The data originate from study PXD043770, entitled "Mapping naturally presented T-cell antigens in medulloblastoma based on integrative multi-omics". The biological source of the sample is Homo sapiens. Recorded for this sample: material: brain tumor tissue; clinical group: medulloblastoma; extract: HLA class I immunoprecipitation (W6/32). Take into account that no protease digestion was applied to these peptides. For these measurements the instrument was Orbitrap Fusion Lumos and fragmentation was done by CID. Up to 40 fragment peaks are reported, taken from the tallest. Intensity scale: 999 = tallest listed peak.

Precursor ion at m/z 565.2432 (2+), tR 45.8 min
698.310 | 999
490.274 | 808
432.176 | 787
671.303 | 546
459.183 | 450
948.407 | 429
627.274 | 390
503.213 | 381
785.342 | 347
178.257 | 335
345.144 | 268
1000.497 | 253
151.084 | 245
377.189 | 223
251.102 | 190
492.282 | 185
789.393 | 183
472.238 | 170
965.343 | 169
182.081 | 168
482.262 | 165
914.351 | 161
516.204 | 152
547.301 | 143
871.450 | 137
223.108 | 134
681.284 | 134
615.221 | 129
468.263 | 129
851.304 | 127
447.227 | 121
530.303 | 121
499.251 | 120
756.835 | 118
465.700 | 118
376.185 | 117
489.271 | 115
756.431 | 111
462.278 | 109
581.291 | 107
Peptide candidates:
1. SEQNPAASYY 99%
Modifications: none | Formula: C49H68N12O19 | Explained intensity: 52% | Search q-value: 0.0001 | Source protein: F-BAR domain only protein 2 (FCHO2, Q0JRZ9) | Species: Homo sapiens | Order taken from the database: S1-Q3, P5-A6
Assignments:
m/z 182.08: y1
m/z 223.11: internal SY-CO
m/z 251.10: internal SY
m/z 345.14: b3
m/z 432.18: y3
m/z 459.18: b4
m/z 503.21: y4
m/z 627.27: b6
m/z 671.30: y6
m/z 681.28: b7-NH3
m/z 698.31: b7
m/z 785.34: b8
m/z 948.41: b9